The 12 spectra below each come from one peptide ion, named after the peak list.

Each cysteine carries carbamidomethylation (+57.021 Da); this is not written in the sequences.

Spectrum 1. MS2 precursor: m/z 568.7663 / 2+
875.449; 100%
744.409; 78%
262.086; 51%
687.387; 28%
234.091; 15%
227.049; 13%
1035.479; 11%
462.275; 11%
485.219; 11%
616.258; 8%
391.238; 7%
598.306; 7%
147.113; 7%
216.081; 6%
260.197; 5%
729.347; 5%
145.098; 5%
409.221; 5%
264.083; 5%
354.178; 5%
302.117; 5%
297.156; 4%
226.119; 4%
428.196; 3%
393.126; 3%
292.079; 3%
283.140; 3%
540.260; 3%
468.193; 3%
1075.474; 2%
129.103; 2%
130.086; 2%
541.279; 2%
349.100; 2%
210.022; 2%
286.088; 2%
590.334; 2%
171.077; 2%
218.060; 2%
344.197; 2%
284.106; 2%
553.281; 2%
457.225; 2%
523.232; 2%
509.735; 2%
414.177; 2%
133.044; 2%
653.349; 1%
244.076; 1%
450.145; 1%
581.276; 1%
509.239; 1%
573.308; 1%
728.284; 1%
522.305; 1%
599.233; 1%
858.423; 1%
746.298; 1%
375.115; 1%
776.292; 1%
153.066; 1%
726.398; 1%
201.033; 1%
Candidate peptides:
  TCMGPQAMLK - 99%
Monoisotopic mass: 1135.5188 Da
Bonds covered: 9 of 9
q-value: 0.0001
Peak annotations: y1-H2O (129.103), y1-NH3 (130.086), imm C(cam) (133.044), y1 (147.113), internal PQ (226.119), a2 (234.091), b2-H2O (244.076), y2 (260.197), b2 (262.086), internal CM-CO (264.083), internal GPQ (283.140), internal CM (292.079), internal PQA (297.156), y6^2 (344.197), internal CMG (349.100), internal GPQA (354.178), b3-H2O (375.115), y3 (391.238), b3 (393.126), internal PQAM (428.196), b4 (450.145), y4 (462.275), y9-NH3^2 (509.735), internal PQAML (541.279), y5-NH3 (573.308), y5 (590.334), y6 (687.387), b7-H2O (728.284), y7 (744.409), b7 (746.298), y8-NH3 (858.423), y8 (875.449), y9 (1035.479)

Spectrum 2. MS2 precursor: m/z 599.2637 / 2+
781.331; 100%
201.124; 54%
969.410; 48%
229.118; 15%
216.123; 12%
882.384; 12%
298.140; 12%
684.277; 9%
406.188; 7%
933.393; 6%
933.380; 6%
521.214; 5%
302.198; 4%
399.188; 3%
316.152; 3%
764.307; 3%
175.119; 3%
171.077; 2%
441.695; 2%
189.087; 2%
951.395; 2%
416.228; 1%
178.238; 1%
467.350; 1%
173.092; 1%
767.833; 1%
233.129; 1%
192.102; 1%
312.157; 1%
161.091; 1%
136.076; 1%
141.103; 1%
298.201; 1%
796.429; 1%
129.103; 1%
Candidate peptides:
  DISTPYDCAR - 99%
Monoisotopic mass: 1196.5132 Da
Bonds covered: 7 of 9
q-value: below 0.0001
Peak annotations: imm Y (136.076), internal ST-CO (161.091), internal ST-H2O (171.077), y1 (175.119), internal ST (189.087), a2 (201.124), b2 (229.118), b3-H2O (298.140), b3 (316.152), b4-H2O (399.188), y3 (406.188), y7^2 (441.695), y4 (521.214), y5 (684.277), y6-NH3 (764.307), y6 (781.331), y7 (882.384), y8-H2O (951.395), y8 (969.410)

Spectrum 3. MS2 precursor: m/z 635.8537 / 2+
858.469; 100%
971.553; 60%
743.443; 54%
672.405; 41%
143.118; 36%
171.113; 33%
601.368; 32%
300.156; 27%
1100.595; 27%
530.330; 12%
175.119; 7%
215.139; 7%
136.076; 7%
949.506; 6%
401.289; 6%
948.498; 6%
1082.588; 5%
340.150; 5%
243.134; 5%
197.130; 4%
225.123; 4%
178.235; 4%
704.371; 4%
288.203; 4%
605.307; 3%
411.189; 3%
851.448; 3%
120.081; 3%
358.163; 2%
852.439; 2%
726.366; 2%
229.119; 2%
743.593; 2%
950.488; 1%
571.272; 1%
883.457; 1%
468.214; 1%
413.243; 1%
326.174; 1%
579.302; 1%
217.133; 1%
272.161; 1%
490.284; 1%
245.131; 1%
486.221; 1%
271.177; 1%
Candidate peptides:
  GLELDAAAEILR - 99%
Monoisotopic mass: 1269.6929 Da
Bonds covered: 10 of 11
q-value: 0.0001
Peak annotations: a2 (143.118), b2 (171.113), y1 (175.119), internal LE-CO (215.139), internal LE-H2O (225.123), internal LD (229.119), internal LE (243.134), y2-NH3 (271.177), a3 (272.161), y2 (288.203), b3 (300.156), internal ELD-H2O (340.150), internal ELD (358.163), y3 (401.289), b4 (413.243), y4 (530.330), y5 (601.368), y6 (672.405), y7 (743.443), y8 (858.469), y9 (971.553), y10-H2O (1082.588), y10 (1100.595)

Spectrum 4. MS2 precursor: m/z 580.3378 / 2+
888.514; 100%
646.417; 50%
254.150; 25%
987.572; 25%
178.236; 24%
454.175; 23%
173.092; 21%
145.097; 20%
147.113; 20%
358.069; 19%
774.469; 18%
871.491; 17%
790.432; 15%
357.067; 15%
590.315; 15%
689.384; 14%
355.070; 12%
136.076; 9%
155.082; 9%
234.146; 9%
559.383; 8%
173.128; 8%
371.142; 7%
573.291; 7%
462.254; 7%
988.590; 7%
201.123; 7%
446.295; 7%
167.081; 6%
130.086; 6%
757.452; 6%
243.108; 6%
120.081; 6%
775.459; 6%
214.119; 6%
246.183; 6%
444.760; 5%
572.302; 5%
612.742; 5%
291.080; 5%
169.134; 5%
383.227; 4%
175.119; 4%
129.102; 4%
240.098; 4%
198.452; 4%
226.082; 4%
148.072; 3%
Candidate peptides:
  ATVNQSLSLVK - 99%
Monoisotopic mass: 1158.6608 Da
Bonds covered: 8 of 10
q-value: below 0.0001
Peak annotations: y1-H2O (129.102), y1-NH3 (130.086), a2 (145.097), y1 (147.113), b2-H2O (155.082), b2 (173.092), internal TV-CO (173.128), internal TV (201.123), internal VN (214.119), internal NQ (243.108), y2 (246.183), b3-H2O (254.150), y8^2 (444.760), y4 (446.295), y5 (559.383), y6 (646.417), y7-NH3 (757.452), y7 (774.469), y8-NH3 (871.491), y8 (888.514), y9 (987.572)

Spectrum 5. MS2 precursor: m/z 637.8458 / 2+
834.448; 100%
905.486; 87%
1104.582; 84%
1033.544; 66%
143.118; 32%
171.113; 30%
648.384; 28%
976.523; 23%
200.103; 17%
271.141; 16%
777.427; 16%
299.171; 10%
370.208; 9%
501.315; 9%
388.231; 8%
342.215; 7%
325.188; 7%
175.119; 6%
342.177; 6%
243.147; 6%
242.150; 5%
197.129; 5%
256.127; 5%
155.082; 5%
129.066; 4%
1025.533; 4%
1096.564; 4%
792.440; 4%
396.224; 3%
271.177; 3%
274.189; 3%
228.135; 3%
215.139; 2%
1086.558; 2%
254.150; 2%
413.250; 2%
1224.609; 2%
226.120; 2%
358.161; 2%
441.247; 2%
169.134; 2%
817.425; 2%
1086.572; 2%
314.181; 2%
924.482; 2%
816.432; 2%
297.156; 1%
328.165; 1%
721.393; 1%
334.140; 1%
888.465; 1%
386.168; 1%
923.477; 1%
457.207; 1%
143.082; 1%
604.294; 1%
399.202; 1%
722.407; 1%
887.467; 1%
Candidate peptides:
  AVAGAAGEFLNVR - 99%
Monoisotopic mass: 1273.6779 Da
Bonds covered: 11 of 12
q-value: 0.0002
Peak annotations: internal AG (129.066), internal AA (143.082), a2 (143.118), b2 (171.113), y1 (175.119), internal AGA (200.103), internal LN (228.135), b3 (242.150), internal AGAA (271.141), a4 (271.177), y2 (274.189), b4 (299.171), internal GEF (334.140), a5 (342.215), b5 (370.208), y3 (388.231), a6 (413.250), b6 (441.247), y4 (501.315), y5 (648.384), y6 (777.427), y7-H2O (816.432), y7-NH3 (817.425), y7 (834.448), b10 (887.467), y8-NH3 (888.465), y8 (905.486), y9 (976.523), y10 (1033.544), y11-H2O (1086.572), y11 (1104.582)

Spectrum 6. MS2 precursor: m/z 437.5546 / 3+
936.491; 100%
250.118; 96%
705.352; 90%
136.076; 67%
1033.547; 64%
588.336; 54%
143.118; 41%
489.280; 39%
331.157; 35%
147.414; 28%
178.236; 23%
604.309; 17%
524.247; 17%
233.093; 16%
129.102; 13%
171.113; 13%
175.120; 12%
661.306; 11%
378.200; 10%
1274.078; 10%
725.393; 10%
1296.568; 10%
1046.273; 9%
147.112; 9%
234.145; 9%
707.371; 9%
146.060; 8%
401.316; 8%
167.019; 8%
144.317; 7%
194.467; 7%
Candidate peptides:
  NYPPNHPLSGSK - 99%
Monoisotopic mass: 1309.6415 Da
Bonds covered: 7 of 11
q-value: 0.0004
Peak annotations: y1-H2O (129.102), imm Y (136.076), y1 (147.112), y2 (234.145), a2 (250.118), y4 (378.200), y6 (588.336), y7 (725.393), y9 (936.491), y10 (1033.547)

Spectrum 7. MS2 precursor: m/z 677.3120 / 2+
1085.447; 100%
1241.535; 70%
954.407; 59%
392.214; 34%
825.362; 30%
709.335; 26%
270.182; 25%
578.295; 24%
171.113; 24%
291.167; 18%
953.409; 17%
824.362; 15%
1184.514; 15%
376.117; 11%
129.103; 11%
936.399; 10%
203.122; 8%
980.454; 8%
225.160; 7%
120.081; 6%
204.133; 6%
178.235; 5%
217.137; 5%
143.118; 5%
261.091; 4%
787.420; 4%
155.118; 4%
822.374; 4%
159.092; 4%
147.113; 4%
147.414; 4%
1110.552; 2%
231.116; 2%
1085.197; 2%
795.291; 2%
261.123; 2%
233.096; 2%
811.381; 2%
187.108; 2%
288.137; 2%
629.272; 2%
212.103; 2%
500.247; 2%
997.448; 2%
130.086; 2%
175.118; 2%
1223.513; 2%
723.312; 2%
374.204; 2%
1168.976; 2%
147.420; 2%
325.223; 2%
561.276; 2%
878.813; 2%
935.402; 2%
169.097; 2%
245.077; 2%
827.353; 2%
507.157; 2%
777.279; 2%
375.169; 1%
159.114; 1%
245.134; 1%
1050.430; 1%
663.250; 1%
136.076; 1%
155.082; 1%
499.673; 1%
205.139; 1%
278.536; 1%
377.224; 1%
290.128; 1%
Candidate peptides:
  IGVMEDMWTSGK - 99%
Monoisotopic mass: 1352.6105 Da
Bonds covered: 10 of 11
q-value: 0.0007
Peak annotations: y1-H2O (129.103), y1-NH3 (130.086), a2 (143.118), y1 (147.113), imm W (159.092), b2 (171.113), y2-NH3 (187.108), y2 (204.133), b3 (270.182), internal GVM (288.137), y3 (291.167), y4-H2O (374.204), internal WTS (375.169), internal MED (376.117), y4 (392.214), internal MEDM (507.157), y5 (578.295), y6 (709.335), y7 (824.362), y8-H2O (935.402), y8 (953.409), y11-NH3 (1223.513)

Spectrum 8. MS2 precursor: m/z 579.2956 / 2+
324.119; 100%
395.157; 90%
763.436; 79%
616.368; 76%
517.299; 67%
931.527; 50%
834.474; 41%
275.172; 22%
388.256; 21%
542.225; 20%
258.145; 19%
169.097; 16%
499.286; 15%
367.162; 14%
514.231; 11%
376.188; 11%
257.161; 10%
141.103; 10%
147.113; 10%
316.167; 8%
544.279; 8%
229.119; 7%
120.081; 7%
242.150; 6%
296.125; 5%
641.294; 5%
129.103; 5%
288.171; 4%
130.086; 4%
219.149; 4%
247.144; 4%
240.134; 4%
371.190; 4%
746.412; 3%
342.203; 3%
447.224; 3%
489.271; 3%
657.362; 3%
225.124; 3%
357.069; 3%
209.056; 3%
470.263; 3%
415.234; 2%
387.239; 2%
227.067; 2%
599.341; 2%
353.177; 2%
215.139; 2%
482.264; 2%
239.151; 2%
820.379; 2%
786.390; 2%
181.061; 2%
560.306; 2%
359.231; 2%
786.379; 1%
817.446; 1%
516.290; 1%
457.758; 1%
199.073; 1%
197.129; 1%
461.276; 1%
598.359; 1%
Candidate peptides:
  [Gln->pyro-Glu]-QDPAFVEIQK - 99%
Monoisotopic mass: 1156.5764 Da
Bonds covered: 8 of 9
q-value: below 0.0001
Peak annotations: imm F (120.081), y1-H2O (129.103), y1-NH3 (130.086), internal PA-CO (141.103), y1 (147.113), internal PA (169.097), a2 (199.073), b2-H2O (209.056), internal FV-CO (219.149), b2 (227.067), internal VE (229.119), internal IQ (242.150), internal FV (247.144), y2-H2O (257.161), y2-NH3 (258.145), y2 (275.172), a3 (296.125), internal PAF (316.167), b3 (324.119), internal VEI (342.203), a4 (367.162), internal EIQ (371.190), internal FVE (376.188), y3 (388.256), b4 (395.157), internal PAFV (415.234), internal AFVE (447.224), y8-NH3^2 (457.758), internal VEIQ (470.263), internal FVEI (489.271), y4-H2O (499.286), a5 (514.231), y4 (517.299), b5 (542.225), internal PAFVE (544.279), y5-H2O (598.359), y5-NH3 (599.341), y5 (616.368), b6 (641.294), internal PAFVEI (657.362), y6-NH3 (746.412), y6 (763.436), y7-NH3 (817.446), y7 (834.474), y8 (931.527)

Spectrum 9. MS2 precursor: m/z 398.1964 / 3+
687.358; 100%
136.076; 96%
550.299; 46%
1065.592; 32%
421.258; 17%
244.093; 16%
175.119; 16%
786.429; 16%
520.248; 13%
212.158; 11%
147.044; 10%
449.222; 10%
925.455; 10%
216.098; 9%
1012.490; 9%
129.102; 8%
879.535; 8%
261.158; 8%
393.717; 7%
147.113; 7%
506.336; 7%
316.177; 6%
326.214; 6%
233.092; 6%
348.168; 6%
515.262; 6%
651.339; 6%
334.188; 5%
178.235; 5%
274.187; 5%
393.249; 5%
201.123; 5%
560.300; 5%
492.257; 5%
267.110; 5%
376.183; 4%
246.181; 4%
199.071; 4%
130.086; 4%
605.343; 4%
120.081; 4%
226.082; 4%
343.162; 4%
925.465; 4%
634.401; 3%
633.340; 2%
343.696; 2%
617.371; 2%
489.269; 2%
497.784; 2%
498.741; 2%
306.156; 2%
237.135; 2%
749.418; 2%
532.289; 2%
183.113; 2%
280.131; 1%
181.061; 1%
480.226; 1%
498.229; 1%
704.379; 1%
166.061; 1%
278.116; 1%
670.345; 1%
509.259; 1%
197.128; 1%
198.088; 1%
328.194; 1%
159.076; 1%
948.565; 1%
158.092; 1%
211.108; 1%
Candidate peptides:
  YNEVHEFVR - 99%
Monoisotopic mass: 1191.5673 Da
Bonds covered: 8 of 8
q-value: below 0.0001
Peak annotations: imm F (120.081), imm Y (136.076), y1-NH3 (158.092), y1 (175.119), internal NE-CO (216.098), internal NE-H2O (226.082), internal VH (237.135), internal NE (244.093), internal HE (267.110), y2 (274.187), b2 (278.116), internal NEV (343.162), y6^2 (393.717), y3 (421.258), y8^2 (515.262), y4-H2O (532.289), y4 (550.299), y5 (687.358), y6 (786.429), y8-NH3 (1012.490)

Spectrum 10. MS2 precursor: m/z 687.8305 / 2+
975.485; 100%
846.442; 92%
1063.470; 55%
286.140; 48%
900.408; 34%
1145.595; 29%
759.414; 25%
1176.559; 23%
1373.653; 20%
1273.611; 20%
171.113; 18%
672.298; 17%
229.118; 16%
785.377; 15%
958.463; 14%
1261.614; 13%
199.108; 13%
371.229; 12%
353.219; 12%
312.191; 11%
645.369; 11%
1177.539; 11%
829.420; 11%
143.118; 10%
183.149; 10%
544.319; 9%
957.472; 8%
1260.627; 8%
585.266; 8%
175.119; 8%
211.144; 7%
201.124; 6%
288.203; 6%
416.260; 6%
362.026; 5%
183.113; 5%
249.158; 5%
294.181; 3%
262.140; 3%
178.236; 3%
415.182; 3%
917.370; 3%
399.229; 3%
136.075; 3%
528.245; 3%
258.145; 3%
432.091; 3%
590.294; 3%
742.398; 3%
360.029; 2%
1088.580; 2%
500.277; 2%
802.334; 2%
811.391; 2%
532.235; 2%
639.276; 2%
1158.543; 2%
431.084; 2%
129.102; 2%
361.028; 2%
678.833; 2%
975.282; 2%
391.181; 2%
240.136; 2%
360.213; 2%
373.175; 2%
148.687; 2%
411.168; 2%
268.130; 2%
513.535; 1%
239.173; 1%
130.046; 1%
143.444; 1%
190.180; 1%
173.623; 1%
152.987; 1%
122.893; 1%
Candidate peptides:
  TPLYDLSGHEDK - 99%
Monoisotopic mass: 1373.6463 Da
Bonds covered: 10 of 11
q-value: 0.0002
Peak annotations: y1-H2O (129.102), imm Y (136.075), a2 (171.113), b2 (199.108), internal LSG-H2O (240.136), internal LSG (258.145), y2 (262.140), b3-H2O (294.181), b3 (312.191), y3-H2O (373.175), y3 (391.181), y4 (528.245), y9^2 (532.235), y5 (585.266), b5 (590.294), y6 (672.298), precursor-H2O^2 (678.833), y7 (785.377), b8-H2O (829.420), y8 (900.408), y9 (1063.470), y10-H2O (1158.543), y10 (1176.559), y11 (1273.611)

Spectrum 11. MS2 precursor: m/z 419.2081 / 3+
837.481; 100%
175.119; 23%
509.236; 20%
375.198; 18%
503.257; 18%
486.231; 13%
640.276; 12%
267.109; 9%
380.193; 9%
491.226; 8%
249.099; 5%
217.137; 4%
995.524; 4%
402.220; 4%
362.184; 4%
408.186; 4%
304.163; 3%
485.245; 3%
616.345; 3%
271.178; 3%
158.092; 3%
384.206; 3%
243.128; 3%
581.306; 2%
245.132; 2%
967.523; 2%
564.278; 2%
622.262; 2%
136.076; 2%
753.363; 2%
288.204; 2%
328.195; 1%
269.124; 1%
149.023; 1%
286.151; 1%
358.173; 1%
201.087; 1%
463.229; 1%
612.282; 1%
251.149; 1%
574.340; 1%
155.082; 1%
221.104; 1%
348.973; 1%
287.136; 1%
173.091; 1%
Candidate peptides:
  EHLEMLQAER - 99%
Monoisotopic mass: 1254.6027 Da
Bonds covered: 8 of 9
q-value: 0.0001
Peak annotations: y1-NH3 (158.092), internal AE-CO (173.091), y1 (175.119), internal AE (201.087), internal ML-CO (217.137), y4-H2O^2 (243.128), internal ML (245.132), b2-H2O (249.099), internal HL (251.149), b2 (267.109), y2-H2O (286.151), y2-NH3 (287.136), y2 (304.163), y3-NH3 (358.173), b3-H2O (362.184), y3 (375.198), b3 (380.193), y4-H2O (485.245), y4-NH3 (486.231), b4-H2O (491.226), y4 (503.257), b4 (509.236), a5 (612.282), y5 (616.345), b5-H2O (622.262), b5 (640.276), b6 (753.363)

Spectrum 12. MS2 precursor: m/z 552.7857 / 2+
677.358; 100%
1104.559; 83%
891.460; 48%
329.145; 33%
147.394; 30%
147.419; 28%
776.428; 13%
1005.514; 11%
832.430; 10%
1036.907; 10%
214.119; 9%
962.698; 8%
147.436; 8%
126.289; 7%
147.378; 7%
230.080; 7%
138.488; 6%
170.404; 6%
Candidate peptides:
  VNDVSITNSR - 90%
Monoisotopic mass: 1103.5571 Da
Bonds covered: 4 of 9
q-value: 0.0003
Peak annotations: b2 (214.119), internal ND (230.080), b3 (329.145), y6 (677.358), y7 (776.428), y8 (891.460), y9 (1005.514)

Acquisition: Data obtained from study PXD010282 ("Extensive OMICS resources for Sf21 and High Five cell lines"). The study's record names Spodoptera frugiperda and Trichoplusia ni. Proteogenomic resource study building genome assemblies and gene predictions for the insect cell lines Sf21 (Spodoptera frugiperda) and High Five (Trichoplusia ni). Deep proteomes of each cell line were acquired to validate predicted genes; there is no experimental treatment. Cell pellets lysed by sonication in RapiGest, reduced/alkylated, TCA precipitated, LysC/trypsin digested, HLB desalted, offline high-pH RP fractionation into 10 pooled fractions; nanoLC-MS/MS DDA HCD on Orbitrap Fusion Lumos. Proteolysis: trypsin. Processing: isotope clusters collapsed and converted to charge 1; other peaks left as measured.